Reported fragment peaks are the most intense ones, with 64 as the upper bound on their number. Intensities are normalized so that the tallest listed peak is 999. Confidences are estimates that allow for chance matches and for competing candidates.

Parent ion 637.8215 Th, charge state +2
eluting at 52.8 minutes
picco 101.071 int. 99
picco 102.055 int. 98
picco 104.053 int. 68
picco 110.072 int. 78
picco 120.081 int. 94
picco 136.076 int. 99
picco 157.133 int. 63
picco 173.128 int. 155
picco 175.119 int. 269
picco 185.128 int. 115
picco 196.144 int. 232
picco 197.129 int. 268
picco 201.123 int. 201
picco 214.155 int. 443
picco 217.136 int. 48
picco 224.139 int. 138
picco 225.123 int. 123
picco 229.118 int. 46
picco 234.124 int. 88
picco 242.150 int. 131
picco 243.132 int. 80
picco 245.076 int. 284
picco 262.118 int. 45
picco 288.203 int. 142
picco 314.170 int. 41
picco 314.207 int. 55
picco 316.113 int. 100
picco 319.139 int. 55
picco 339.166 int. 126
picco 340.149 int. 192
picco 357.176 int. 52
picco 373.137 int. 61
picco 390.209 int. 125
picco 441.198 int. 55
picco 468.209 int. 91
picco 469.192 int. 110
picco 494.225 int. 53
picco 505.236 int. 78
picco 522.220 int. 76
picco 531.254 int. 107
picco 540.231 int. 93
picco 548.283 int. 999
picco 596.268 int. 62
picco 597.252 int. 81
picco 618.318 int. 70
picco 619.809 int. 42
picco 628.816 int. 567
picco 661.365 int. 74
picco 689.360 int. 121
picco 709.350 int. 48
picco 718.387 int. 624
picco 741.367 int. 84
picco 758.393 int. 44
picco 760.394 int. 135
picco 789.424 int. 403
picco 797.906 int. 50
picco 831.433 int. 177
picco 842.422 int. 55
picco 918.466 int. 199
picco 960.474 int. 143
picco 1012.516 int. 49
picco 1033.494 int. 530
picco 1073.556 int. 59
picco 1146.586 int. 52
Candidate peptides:
* QLDEAGIPFER (prob. 99%)
Formula: C56H87N15O19
Error: -1.4 ppm
Cleavages seen: 8 of 10
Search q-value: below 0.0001
Protein's organism: Paracoccus denitrificans
Precursor neutral mass: 1273.628 Da
Order taken from the database: P8-E10
Fragment assignments: a1 101.07 | imm(E) 102.06 | imm(F) 120.08 | y1 175.12 | internal LD-CO 201.12 | a2 214.16 | b2-H2O 224.14 | b2-NH3 225.12 | internal LD 229.12 | b2 242.15 | internal DE 245.08 | internal DEA 316.11 | b3-H2O 339.17 | b3-NH3 340.15 | b3 357.18 | internal DEAG 373.14 | b4-H2O 468.21 | b4-NH3 469.19 | y4-NH3 531.25 | b5-NH3 540.23 | y4 548.28 | b6-H2O 596.27 | b6-NH3 597.25 | p-H2O^2 628.82 | y5 661.37 | b7-H2O 709.35 | y6 718.39 | y7 789.42 | y8 918.47 | y9 1033.49 | y10 1146.59

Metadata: Origin (species): Paracoccus denitrificans SD1. Cell pellets lysed in detergent with heat and sonication, reduced (TCEP), alkylated (iodoacetamide), SP3 cleanup and tryptic digest, C18 desalting; nanoLC C18 reversed-phase, Orbitrap, data-independent acquisition. Sample details: material: cells. Digestion of the proteins employed trypsin. Tandem mass spectra were obtained on Orbitrap Exploris 480 by means of HCD fragmentation.